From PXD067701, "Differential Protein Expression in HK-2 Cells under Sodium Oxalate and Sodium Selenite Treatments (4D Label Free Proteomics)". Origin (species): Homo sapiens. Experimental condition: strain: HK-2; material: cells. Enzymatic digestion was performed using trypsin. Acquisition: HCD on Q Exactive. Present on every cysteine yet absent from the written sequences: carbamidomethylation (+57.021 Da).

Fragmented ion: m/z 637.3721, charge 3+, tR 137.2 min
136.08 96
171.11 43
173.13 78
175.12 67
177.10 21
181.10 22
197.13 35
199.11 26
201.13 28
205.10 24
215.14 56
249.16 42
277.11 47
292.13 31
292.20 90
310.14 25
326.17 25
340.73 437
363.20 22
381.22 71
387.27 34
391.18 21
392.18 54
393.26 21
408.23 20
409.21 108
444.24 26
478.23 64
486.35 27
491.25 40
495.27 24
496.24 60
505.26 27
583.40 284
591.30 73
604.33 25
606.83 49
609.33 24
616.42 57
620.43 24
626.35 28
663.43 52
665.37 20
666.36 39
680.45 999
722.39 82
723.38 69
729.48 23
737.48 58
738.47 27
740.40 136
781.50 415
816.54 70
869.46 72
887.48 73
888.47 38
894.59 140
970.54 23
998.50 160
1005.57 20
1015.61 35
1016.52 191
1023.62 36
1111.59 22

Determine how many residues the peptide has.
Peptide length = 18 residues.

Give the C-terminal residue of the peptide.
The residue is arginine (R).

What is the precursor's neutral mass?
Taking the proton mass 1.00728 off the m/z and then multiplying by 3 gives 1909.094 Da.

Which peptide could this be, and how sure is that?
QPTVSLGGFEITPPVVLR
Certainty: very high

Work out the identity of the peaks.
171.11 is int. LG; 173.13 is int. TV-28; 175.12 is y1; 177.10 is int. GF-28; 181.10 is int. PT-18; 197.13 is int. PV; 199.11 is int. PT; 201.13 is int. TV; 205.10 is int. GF; 215.14 is int. IT; 292.20 is y5(2+); 310.14 is b3-17; 340.73 is y6(2+); 387.27 is y3; 408.23 is b4-18; 409.21 is b4-17; 486.35 is y4; 491.25 is int. FEIT; 495.27 is b5-18; 496.24 is b5-17; 583.40 is y5; 609.33 is b6-17; 663.43 is y6-17; 665.37 is b7-18; 666.36 is b7-17; 680.45 is y6; 722.39 is b8-18; 740.40 is b8; 781.50 is y7; 869.46 is b9-18; 894.59 is y8; 998.50 is b10-18; 1016.52 is b10; 1111.59 is b11-18